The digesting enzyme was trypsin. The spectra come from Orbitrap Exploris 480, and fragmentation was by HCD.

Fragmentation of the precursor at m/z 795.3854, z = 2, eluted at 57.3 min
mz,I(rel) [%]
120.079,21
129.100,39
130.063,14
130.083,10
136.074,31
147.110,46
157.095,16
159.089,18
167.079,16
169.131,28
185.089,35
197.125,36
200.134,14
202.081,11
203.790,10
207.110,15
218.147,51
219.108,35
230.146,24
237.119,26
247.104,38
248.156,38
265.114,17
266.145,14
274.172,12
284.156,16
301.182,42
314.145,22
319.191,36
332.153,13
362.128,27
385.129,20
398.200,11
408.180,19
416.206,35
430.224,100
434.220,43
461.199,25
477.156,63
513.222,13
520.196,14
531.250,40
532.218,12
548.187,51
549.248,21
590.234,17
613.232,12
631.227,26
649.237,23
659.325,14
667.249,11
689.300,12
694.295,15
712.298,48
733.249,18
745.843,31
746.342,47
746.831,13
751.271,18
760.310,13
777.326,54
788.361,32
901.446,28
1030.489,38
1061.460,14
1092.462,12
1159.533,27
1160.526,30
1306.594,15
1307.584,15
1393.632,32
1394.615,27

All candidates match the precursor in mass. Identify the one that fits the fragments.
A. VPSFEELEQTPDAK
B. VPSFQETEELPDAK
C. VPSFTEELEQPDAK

A, namely VPSFEELEQTPDAK. Matched b and y ion counts: 13 for A, 10 for B and 10 for C.

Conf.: 99%
Explained peaks:
147.110 → y1
218.147 → y2
430.224 → y4
659.325 → y6
788.361 → y7
901.446 → y8
1030.489 → y9
1159.533 → y10
1306.594 → y11
1393.632 → y12
745.843 → y13 2+
197.125 → b2
284.156 → b3
689.300 → b6
1160.526 → b10
129.100 → y1-H2O
130.083 → y1-NH3
200.134 → y2-H2O
266.145 → b3-H2O
169.131 → a2
314.145 → internal PSF-H2O
332.153 → internal PSF
461.199 → internal PSFE
590.234 → internal PSFEE
120.079 → imm. F
746.342 → y13 2+ isotope